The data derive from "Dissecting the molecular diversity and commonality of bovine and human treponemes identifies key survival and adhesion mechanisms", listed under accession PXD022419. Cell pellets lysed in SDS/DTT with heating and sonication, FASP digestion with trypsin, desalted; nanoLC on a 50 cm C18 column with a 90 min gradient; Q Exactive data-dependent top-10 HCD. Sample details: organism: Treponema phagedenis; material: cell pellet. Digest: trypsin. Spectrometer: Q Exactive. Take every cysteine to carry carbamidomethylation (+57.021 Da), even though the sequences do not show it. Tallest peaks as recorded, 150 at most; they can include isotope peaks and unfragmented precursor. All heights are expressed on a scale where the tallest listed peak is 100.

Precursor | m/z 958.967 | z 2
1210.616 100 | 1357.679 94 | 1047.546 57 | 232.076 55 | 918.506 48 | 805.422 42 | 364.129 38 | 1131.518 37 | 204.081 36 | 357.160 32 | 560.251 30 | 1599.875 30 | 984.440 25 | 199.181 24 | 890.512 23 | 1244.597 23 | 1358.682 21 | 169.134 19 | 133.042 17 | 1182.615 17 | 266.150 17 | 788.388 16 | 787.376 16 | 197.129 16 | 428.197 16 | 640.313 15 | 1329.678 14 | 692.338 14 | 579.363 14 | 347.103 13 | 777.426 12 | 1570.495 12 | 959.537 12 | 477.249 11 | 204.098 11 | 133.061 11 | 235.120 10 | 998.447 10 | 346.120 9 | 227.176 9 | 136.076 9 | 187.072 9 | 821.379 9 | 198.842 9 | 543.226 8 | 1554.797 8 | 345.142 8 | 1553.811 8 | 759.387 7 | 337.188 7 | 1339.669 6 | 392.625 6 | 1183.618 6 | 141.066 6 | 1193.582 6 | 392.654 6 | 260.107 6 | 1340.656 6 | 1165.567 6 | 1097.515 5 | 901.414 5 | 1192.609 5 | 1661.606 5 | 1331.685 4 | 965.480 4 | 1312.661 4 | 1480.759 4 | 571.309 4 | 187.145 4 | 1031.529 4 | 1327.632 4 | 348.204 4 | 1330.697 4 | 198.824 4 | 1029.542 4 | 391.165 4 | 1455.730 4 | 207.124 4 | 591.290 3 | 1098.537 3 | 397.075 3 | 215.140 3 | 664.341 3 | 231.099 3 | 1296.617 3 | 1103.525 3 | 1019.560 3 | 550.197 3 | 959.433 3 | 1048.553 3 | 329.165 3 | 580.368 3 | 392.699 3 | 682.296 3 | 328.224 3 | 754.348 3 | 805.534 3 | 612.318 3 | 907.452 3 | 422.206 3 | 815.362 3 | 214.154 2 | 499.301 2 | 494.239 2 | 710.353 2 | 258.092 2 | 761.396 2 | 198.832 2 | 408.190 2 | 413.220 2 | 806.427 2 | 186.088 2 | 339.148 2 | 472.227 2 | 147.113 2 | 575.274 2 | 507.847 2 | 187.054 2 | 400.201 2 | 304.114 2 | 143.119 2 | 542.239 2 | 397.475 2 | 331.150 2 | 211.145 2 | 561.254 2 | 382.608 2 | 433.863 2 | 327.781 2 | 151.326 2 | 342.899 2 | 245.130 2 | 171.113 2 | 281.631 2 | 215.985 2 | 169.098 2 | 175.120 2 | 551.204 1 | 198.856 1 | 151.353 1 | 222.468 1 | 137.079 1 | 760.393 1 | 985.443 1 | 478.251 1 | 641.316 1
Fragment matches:
y1 +N	133.061
y2 +A	204.098
y3 +C	364.129
y5 +PV	560.251
b2 +LI	227.176
b3 +T	328.224
b5 +EN	571.309
b7 +PH	805.422
b8 +I	918.506
b9 +E	1047.546
b10 +Y	1210.616
b11 +F	1357.679
b13 +PV	1553.811
y2-H2O	186.088
y2-NH3	187.072
y3-H2O	346.120
y3-NH3	347.103
y5-NH3	543.226
b7-NH3	788.388
b9-H2O	1029.542
b10-H2O	1192.609
b10-NH3	1193.582
b11-H2O	1339.669
b11-NH3	1340.656
a2	199.181
a7	777.426
a8	890.512
a9	1019.560
a10	1182.615
internal PV-CO	169.134
internal IT-CO	187.145
internal PV	197.129
internal CA-CO	204.081
internal PH-CO	207.124
internal IT	215.140
internal TE	231.099
internal CA	232.076
internal PH	235.120
internal FP	245.130
internal VC	260.107
internal TEN	345.142
internal PHI	348.204
internal PVC	357.160
internal YFP	408.190
internal PVCA	428.197
internal PHIE	477.249
internal PHIEY	640.313
internal PHIEYF	787.376
immonium C(cam)	133.042
immonium Y	136.076
immonium Y iso1	137.079
internal PHIE iso1	478.251
y5 iso1	561.254
internal PHIEY iso1	641.316
b7 iso1	806.427
b9 iso1	1048.553
a10 iso1	1183.618
b11 iso1	1358.682
Call: LITENPHIEYFPVCAN [very high]
Mods: only the fixed ones
Matched intensity: 68%
Backbone bonds with an ion: 11 of 15
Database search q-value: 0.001
Source protein: Ion transporter (FUT82_14040, A0A0B7GWK0)
Location: 46-61
Neutral mass: 1915.919 Da
Specificity: one end was not made by the enzyme
Residues whose order the peaks leave open: E4-N5, P6-H7, P12-V13